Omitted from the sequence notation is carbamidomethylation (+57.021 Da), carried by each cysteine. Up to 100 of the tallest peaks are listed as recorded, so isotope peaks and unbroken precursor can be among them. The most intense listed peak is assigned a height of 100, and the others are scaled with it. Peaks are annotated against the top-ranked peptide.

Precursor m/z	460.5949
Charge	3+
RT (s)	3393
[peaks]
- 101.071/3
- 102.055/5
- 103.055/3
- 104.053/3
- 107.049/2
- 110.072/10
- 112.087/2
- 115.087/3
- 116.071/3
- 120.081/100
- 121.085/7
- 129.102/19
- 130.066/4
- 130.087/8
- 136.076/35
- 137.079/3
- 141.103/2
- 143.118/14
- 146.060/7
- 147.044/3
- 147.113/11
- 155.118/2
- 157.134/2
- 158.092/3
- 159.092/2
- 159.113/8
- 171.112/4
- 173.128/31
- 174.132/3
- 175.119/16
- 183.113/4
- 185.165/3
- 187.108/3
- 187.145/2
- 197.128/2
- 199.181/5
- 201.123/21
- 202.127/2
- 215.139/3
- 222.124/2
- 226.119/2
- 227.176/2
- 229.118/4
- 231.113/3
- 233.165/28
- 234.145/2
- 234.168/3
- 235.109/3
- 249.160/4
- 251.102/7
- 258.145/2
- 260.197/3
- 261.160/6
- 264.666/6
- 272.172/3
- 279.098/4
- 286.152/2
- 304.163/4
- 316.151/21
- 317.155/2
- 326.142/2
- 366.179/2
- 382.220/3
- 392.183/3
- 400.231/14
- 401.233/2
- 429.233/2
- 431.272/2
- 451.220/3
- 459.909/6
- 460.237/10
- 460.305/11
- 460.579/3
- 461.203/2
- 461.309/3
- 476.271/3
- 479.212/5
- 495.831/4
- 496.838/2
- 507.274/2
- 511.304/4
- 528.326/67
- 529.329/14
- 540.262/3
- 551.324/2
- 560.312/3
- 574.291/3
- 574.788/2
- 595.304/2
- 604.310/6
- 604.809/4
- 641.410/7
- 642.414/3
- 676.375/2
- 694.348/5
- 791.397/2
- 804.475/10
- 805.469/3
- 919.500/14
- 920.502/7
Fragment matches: Imm-Q = 101.071, Imm-R-NH3 = 112.087, Imm-F = 120.081, Imm-F 13C = 121.085, y1-H2O = 129.102, y1-NH3 = 130.087, Imm-Y = 136.076, Imm-Y 13C = 137.079, y1 = 147.113, internal LS-CO = 173.128, internal LS-CO 13C = 174.132, internal LS-H2O = 183.113, internal LS = 201.123, internal LS 13C = 202.127, internal PQ = 226.119, internal LD = 229.118, a2 = 233.165, a2 13C = 234.168, internal DY-CO = 251.102, b2 = 261.160, y4(2+) = 264.666, internal DY = 279.098, internal SLD = 316.151, internal SLD 13C = 317.155, internal PQR = 382.220, internal LDY = 392.183, internal LSLD = 429.233, y3 = 431.272, internal SLDY = 479.212, y4-NH3 = 511.304, y4 = 528.326, y4 13C = 529.329, y9(2+) = 560.312, y5 = 641.410, y5 13C = 642.414, y6 = 804.475, y7 = 919.500, y7 13C = 920.502
Leading candidate: FLSLDYIPQRK 99%
Modified residues: none | Molecular formula: C65H102N16O17 | Error: +1.4 ppm | Protein match: Caspase-8 (CASP8, Q14790) | Location: 24-34

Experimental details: The sample was obtained from Homo sapiens. Sample details: material: liver tissue; method: LC-MS/MS, Q Exactive HF. Proteolytic enzyme: trypsin. Fragmentation mode: HCD.